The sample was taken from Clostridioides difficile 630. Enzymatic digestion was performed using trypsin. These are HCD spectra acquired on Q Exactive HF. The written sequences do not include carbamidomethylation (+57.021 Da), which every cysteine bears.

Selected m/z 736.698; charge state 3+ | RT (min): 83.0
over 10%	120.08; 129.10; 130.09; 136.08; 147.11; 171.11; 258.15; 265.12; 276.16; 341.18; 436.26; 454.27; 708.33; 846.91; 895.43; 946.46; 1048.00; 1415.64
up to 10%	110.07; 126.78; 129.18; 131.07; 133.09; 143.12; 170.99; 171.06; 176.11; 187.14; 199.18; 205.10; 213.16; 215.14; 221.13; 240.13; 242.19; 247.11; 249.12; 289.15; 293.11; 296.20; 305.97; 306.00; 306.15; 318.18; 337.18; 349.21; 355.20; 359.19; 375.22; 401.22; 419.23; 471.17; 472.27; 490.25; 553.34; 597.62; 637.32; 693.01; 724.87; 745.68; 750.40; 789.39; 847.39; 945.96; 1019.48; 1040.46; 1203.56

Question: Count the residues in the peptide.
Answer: A total of 20 residues.

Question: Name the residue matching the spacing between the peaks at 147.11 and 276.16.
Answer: They sit 129.05 apart, and that matches glutamate (E) (residue mass 129.04).

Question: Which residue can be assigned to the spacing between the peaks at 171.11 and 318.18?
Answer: Taking the difference yields 147.07, in agreement with phenylalanine (F), residue mass 147.07.

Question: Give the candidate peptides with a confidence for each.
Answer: IGFTPDEEIGRGADLFDVEK (99%)

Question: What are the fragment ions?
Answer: 120.08 -> imm(F); 895.43 -> y16^2; 147.11 -> y1; 129.10 -> y1-18; 1048.00 -> y19^2; 258.15 -> y2-18; 171.11 -> b2; 276.16 -> y2; 130.09 -> y1-17; 946.46 -> y17^2+i; 846.91 -> y15^2; 945.96 -> y17^2; 318.18 -> b3; 375.22 -> y3; 789.39 -> y14^2; 750.40 -> y6; 1019.48 -> y18^2; 249.12 -> FT internal; 471.17 -> PDEE internal; 637.32 -> y5; 143.12 -> a2; 221.13 -> FT-28 internal; 401.22 -> b4-18; 419.23 -> b4; 724.87 -> y13^2; 205.10 -> GF internal; 306.15 -> GFT internal; 490.25 -> y4

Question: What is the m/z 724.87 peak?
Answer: The annotation at m/z 724.87 is y13^2, which stands for the last 13 residues (EIGRGADLFDVEK), charge 2+.

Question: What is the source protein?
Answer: Peptidase T (pepT, Q18AP6), residues 169 to 188.

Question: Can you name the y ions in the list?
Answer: y1, y2, y3, y4, y5, y6, y13, y14, y15, y16, y17, y18 and y19.

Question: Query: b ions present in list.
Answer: b2, b3 and b4.